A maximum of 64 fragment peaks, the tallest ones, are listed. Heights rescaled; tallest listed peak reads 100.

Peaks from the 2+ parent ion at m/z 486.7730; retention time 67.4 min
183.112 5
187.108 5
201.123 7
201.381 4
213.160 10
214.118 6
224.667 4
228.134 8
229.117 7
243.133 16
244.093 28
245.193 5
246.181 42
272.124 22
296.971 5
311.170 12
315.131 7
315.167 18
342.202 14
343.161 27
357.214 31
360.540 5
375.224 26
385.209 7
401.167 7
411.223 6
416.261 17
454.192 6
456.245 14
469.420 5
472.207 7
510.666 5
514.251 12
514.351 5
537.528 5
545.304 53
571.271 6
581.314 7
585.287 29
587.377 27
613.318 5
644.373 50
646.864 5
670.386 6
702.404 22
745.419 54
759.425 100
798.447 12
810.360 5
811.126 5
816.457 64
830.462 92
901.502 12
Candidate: AAAGDVIEVK
Match confidence: confident, 99%
Lower-ranked matches: none close
Molecular formula: C42H73N11O15; Precursor mass error: +2.8 ppm; Explained intensity: 48%; Protein: Large ribosomal subunit protein bL21 (rplU, Q8KCB8); Residues: 27-36
Peak identities: b3 214.118; internal-AGD 244.093; y2 246.181; internal-GDV 272.124; internal-AAGD 315.131; internal-VIE 342.202; internal-AGDV 343.161; y3-H2O 357.214; y3 375.224; internal-GDVI 385.209; y5 587.377; y6 702.404; y7 759.425; y8 830.462; y9 901.502

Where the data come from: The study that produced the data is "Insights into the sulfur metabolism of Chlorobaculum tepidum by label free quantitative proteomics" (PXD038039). Organism of origin: Chlorobaculum tepidum TLS. Experimental condition: material: whole cell lysate; time: 20 hours post incubation. The proteins underwent trypsin digestion. Method used for fragmentation: HCD.